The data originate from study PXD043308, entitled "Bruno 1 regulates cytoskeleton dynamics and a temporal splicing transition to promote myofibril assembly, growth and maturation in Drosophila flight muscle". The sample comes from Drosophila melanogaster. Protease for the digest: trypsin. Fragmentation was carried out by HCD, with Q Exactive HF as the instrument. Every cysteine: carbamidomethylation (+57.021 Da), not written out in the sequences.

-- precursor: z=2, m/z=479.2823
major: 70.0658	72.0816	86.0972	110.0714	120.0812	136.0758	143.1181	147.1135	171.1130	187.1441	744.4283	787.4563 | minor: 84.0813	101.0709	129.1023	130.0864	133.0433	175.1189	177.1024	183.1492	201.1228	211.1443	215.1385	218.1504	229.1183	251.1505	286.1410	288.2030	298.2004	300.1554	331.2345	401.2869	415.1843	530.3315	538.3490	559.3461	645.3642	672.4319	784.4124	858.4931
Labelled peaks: 147.1135 y1, 559.3461 y5, 672.4319 y6, 787.4563 y7, 858.4931 y8, 171.1130 b2, 286.1410 b3, 129.1023 y1-H2O, 130.0864 y1-NH3, 143.1181 a2, 300.1554 int. ADI, 415.1843 int. DIAD, 72.0816 imm V, 84.0813 imm K-NH3, 86.0972 imm L/I
Interpretation: VADIADLLK (90%)
Molecular formula: C43H76N10O14
Error: -4.4 ppm
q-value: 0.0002
Measured neutral mass: 956.550 Da